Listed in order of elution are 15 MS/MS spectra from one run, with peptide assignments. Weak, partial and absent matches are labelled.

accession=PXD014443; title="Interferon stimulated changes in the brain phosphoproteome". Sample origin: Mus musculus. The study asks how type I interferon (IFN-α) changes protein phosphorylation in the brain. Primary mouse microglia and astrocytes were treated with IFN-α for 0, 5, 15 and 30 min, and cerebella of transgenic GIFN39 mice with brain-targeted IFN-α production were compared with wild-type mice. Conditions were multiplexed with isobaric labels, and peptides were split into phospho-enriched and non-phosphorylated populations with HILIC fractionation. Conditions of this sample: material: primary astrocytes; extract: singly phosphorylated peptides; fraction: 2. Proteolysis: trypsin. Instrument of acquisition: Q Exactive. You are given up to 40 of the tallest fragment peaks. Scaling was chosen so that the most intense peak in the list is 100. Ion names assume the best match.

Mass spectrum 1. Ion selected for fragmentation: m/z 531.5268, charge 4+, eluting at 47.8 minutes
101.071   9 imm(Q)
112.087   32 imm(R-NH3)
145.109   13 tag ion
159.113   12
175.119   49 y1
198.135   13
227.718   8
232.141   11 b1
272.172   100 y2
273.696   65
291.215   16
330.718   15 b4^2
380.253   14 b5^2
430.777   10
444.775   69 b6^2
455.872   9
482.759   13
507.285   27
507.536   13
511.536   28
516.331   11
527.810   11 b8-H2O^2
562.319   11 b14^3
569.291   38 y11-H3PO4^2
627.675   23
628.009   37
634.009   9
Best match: [+144.1021]-SVGK[+144.1021]VEPSSQSPGRS[+79.9663]PR
Match confidence: favoured, 75%
Other possibilities: [+144.1021]-SVGK[+144.1021]VEPSSQS[+79.9663]PGRSPR, outside chance, 5%
Localization is not certain.

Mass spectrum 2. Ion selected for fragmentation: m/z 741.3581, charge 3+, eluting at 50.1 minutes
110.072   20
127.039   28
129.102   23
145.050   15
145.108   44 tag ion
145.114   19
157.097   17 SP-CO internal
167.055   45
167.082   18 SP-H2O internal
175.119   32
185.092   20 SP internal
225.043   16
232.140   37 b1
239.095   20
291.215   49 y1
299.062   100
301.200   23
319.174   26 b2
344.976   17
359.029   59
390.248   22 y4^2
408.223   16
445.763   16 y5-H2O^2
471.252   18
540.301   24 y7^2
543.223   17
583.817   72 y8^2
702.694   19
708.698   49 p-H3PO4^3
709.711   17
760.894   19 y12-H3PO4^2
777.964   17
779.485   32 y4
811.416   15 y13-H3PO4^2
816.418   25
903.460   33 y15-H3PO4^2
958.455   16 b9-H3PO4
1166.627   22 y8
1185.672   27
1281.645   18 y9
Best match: [+144.1021]-SSPSTGS[+79.9663]LDSGNESK[+144.1021]EK[+144.1021]
Match confidence: favoured, 70%
Other possibilities: [+144.1021]-SSPST[+79.9663]GSLDSGNESK[+144.1021]EK[+144.1021], outside chance, 20%; [+144.1021]-SSPS[+79.9663]TGSLDSGNESK[+144.1021]EK[+144.1021], outside chance, 10%
Localization is not certain.
From protein: Arf-GAP with coiled-coil, ANK repeat and PH domain-containing protein 2 (Acap2, Q6ZQK5)

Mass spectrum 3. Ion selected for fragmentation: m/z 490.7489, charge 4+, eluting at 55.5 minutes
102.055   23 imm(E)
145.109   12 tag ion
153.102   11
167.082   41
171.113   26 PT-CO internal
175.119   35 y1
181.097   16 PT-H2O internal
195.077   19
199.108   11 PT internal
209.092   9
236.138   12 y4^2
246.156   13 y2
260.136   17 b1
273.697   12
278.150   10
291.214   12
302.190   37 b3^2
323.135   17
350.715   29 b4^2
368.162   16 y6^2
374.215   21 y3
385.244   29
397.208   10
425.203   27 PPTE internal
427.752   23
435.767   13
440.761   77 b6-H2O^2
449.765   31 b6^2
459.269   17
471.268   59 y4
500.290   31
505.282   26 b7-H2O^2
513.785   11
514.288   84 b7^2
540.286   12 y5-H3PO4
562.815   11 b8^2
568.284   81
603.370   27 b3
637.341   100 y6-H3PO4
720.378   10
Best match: [+144.1021]-DAK[+144.1021]PPTEPTPS[+79.9663]PQAR
Match confidence: secure, 99%
Theoretical neutral mass: 1958.9706 Da | Cleavages seen: 11 of 14 | From protein: P2Y purinoceptor 2 (P2ry2, P35383)

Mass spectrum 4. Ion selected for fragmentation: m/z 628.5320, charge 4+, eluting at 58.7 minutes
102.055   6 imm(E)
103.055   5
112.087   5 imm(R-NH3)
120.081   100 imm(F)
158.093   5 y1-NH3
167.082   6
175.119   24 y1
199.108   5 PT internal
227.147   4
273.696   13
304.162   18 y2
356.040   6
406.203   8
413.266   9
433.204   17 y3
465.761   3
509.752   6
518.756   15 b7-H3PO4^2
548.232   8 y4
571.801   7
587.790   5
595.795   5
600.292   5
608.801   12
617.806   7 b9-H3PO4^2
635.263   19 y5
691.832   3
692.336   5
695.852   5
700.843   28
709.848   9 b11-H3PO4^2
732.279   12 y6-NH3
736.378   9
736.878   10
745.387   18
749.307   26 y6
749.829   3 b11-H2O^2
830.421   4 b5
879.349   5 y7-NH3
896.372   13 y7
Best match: [+144.1021]-ERERDHS[+79.9663]PTPSVFNSDEER
Match confidence: probable, 95%
Theoretical neutral mass: 2510.0945 Da | Cleavages seen: 8 of 18 | From protein: Pre-mRNA 3'-end-processing factor FIP1 (Fip1l1, Q9D824)

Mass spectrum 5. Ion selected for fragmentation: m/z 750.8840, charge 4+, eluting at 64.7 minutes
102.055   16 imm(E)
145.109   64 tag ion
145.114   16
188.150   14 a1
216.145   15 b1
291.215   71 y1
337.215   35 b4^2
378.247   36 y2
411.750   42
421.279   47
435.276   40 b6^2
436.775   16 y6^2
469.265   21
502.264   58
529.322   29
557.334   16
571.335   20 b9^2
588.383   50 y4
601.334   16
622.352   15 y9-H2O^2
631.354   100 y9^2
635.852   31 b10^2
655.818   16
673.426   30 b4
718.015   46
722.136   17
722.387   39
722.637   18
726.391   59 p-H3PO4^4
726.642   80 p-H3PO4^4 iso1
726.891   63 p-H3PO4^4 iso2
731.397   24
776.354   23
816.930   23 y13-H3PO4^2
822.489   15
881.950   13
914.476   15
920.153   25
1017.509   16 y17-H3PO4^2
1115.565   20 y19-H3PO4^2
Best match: [+144.1021]-AQGK[+144.1021]PVSGQESSQS[+79.9663]PYERQPLSK[+144.1021]
Match confidence: uncertain, 60%
Other possibilities: [+144.1021]-AQGK[+144.1021]PVSGQESS[+79.9663]QSPYERQPLSK[+144.1021], outside chance, 15%; [+144.1021]-AQGK[+144.1021]PVSGQES[+79.9663]SQSPYERQPLSK[+144.1021], outside chance, 10%
Localization is not certain.
From protein: Protein transport protein Sec31A (Sec31a, Q3UPL0)

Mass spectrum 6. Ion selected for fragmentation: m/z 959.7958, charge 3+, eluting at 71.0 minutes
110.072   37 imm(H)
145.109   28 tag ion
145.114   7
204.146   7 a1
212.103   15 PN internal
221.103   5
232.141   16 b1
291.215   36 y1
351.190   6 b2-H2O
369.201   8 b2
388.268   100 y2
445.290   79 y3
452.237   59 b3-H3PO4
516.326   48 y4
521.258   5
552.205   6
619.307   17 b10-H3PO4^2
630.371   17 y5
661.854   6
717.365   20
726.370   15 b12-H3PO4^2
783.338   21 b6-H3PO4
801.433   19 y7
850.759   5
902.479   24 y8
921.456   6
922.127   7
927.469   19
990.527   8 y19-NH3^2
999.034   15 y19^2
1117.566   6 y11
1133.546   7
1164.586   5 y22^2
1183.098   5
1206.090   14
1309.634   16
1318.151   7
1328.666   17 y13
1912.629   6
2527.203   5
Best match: [+144.1021]-SHT[+79.9663]SEDARLNITPNSGATGNNAGPK[+144.1021]
Match confidence: favoured, 75%
Other possibilities: [+144.1021]-SHTS[+79.9663]EDARLNITPNSGATGNNAGPK[+144.1021], outside chance, 20%
Localization is not certain.
From protein: Protein NDRG1 (Ndrg1, Q62433)

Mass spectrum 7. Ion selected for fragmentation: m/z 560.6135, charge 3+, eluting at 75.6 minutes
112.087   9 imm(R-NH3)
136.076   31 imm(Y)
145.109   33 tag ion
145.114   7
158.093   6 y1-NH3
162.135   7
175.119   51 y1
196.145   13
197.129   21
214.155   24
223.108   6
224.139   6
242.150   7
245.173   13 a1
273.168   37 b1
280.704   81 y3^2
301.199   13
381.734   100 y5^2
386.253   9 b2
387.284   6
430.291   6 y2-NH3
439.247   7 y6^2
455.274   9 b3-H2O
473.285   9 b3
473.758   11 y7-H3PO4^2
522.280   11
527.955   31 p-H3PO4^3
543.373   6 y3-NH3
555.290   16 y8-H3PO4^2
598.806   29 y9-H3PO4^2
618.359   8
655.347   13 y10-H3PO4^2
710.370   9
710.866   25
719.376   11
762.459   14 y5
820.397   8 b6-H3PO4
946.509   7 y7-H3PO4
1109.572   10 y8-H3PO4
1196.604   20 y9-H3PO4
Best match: [+144.1021]-QLSYS[+79.9663]DSDLK[+144.1021]R
Match confidence: secure, 99%
Theoretical neutral mass: 1678.8171 Da | Cleavages seen: 7 of 10 | From protein: Protein tyrosine phosphatase domain-containing protein 1 (Ptpdc1, Q6NZK8)

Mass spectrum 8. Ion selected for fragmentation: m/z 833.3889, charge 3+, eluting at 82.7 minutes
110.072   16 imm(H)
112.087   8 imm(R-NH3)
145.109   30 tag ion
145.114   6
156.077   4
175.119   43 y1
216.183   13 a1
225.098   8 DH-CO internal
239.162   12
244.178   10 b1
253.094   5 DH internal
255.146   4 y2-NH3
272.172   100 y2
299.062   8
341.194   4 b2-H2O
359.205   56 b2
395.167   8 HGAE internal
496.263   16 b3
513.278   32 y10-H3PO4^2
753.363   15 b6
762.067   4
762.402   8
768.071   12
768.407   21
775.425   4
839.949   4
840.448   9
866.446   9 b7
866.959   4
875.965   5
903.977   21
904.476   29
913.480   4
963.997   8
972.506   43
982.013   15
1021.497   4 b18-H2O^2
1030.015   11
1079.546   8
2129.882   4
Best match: [+144.1021]-VDHGAEIITQS[+79.9663]PSRSSVAS[+79.9663]PR
Match confidence: favoured, 75%
Other possibilities: [+144.1021]-VDHGAEIIT[+79.9663]QSPSRSSVAS[+79.9663]PR, outside chance, 10%
Localization is not certain.
From protein: Microtubule-associated protein 2 (Map2, P20357)

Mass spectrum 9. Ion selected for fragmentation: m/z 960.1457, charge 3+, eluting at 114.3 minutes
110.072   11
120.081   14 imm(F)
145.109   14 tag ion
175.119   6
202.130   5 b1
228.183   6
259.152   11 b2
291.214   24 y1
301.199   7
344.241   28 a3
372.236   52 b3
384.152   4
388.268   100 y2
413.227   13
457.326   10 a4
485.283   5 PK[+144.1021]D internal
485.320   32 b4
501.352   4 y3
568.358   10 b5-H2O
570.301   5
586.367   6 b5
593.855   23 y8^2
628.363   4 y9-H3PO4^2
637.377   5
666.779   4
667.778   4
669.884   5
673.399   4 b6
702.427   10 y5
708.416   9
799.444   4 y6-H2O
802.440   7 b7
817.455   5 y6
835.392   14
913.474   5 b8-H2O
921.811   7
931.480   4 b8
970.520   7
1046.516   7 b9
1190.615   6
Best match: [+144.1021]-GGLLTSEEDSGFSTS[+79.9663]PK[+144.1021]DNSLPK[+144.1021]
Match confidence: favoured, 70%
Other possibilities: [+144.1021]-GGLLTSEEDS[+79.9663]GFSTSPK[+144.1021]DNSLPK[+144.1021], outside chance, 15%; [+144.1021]-GGLLTSEEDSGFS[+79.9663]TSPK[+144.1021]DNSLPK[+144.1021], outside chance, 10%; [+144.1021]-GGLLTSEEDSGFST[+79.9663]SPK[+144.1021]DNSLPK[+144.1021], outside chance, 5%
Localization is not certain.

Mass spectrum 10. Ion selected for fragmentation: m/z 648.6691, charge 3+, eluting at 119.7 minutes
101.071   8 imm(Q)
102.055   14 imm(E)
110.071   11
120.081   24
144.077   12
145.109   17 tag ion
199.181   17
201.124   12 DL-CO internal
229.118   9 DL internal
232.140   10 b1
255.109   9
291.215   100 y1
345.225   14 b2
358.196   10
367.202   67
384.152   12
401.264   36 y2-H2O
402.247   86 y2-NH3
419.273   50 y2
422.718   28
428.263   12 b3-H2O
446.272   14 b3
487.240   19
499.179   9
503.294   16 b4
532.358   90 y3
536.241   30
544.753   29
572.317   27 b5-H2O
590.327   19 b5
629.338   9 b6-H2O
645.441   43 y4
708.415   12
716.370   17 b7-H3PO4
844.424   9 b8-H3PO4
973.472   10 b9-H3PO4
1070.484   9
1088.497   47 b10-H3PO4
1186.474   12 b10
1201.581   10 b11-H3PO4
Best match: [+144.1021]-SLTGSGS[+79.9663]QEDLLLQK[+144.1021]
Match confidence: probable, 95%
Theoretical neutral mass: 1942.9856 Da | Cleavages seen: 10 of 14 | From protein: CDK5 regulatory subunit-associated protein 2 (Cdk5rap2, Q8K389)

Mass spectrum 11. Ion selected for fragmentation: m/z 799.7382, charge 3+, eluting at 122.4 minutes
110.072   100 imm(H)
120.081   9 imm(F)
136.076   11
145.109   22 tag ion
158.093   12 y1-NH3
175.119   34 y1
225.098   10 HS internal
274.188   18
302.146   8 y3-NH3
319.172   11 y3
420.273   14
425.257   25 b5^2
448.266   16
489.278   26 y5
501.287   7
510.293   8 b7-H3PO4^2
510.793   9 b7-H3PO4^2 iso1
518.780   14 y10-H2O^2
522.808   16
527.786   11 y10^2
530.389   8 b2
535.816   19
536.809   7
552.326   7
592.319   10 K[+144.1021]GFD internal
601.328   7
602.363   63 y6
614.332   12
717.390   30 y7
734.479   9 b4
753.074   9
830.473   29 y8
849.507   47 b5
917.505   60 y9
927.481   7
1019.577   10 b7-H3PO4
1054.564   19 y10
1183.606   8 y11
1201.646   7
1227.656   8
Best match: [+144.1021]-LK[+144.1021]GFDTS[+79.9663]PEHSLDLGISGR
Match confidence: favoured, 80%
Other possibilities: [+144.1021]-LK[+144.1021]GFDT[+79.9663]SPEHSLDLGISGR, outside chance, 20%
Localization is not certain.
From protein: E1A-binding protein p400 (Ep400, Q8CHI8)

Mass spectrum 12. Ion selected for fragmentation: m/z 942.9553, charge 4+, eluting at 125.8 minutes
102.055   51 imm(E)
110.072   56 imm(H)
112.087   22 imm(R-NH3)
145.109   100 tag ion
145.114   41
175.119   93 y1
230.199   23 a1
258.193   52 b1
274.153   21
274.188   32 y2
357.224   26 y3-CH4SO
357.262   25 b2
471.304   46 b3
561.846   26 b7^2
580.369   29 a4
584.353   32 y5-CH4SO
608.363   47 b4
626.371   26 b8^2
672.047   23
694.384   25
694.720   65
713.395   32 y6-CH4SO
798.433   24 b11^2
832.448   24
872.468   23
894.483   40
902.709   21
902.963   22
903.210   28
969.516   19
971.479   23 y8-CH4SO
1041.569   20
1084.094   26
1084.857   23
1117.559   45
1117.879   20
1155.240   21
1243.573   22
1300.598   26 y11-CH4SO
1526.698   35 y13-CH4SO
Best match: [+144.1021]-IVNHLEK[+144.1021]ESQEFLRS[+79.9663]PEAEEEEEQVM[+15.9949]VR
Match confidence: probable, 85%
Theoretical neutral mass: 3767.7957 Da | Cleavages seen: 9 of 27 | From protein: Nestin (Nes, Q6P5H2)

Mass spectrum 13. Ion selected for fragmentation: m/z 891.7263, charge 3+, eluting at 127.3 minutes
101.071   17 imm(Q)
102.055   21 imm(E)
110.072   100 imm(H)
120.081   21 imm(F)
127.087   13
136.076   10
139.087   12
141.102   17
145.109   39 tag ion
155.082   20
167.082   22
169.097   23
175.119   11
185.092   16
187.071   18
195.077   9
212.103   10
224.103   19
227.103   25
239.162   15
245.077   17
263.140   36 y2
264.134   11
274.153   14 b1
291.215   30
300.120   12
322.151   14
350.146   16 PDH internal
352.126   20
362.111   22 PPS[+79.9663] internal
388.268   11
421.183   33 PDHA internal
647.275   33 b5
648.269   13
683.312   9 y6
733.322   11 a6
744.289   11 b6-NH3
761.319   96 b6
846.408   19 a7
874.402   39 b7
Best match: [+144.1021]-ENGSDNLPPS[+79.9663]PGSGDQTLPDHAPF
Match confidence: uncertain, 50%
Other possibilities: [+144.1021]-ENGSDNLPPSPGSGDQT[+79.9663]LPDHAPF, outside chance, 25%; [+144.1021]-ENGSDNLPPSPGS[+79.9663]GDQTLPDHAPF, outside chance, 15%
Localization is not certain.
From protein: Tumor protein D54 (Tpd52l2, Q9CYZ2)

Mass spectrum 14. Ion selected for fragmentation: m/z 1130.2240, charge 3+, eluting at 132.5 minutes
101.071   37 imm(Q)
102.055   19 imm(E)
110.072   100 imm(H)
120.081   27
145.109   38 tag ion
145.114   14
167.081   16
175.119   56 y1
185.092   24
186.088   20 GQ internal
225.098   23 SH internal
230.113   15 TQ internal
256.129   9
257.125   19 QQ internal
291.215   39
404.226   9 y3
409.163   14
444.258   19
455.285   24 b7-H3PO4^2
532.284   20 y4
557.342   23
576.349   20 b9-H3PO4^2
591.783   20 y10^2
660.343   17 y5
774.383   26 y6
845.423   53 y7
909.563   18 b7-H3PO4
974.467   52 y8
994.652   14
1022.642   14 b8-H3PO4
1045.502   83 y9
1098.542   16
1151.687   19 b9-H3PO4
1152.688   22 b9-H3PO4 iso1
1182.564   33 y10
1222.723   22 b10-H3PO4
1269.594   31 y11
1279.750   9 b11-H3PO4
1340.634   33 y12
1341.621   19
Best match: [+144.1021]-IRS[+79.9663]IEALLEAGQAQDTQASHAEANQQQTR
Match confidence: secure, 99%
Theoretical neutral mass: 3387.6290 Da | Cleavages seen: 11 of 28

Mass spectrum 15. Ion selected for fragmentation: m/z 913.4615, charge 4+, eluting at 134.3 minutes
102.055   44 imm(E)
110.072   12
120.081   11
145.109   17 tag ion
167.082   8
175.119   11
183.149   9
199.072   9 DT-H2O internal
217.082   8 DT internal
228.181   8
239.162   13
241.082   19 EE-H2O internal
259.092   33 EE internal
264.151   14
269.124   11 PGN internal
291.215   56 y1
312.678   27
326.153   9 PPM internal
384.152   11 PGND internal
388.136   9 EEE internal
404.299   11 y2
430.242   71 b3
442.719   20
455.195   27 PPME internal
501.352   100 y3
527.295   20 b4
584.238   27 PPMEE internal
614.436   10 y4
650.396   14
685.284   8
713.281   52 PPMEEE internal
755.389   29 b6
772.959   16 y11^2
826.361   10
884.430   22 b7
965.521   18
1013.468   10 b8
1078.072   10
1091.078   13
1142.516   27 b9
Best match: [+144.1021]-DVAPPMEEEIVPGNDTTS[+79.9663]PK[+144.1021]ETETTLPIK[+144.1021]
Match confidence: favoured, 65%
Other possibilities: [+144.1021]-DVAPPMEEEIVPGNDT[+79.9663]TSPK[+144.1021]ETETTLPIK[+144.1021], outside chance, 10%; [+144.1021]-DVAPPMEEEIVPGNDTT[+79.9663]SPK[+144.1021]ETETTLPIK[+144.1021], outside chance, 10%
Localization is not certain.
From protein: Microtubule-associated protein 4 (Map4, P27546)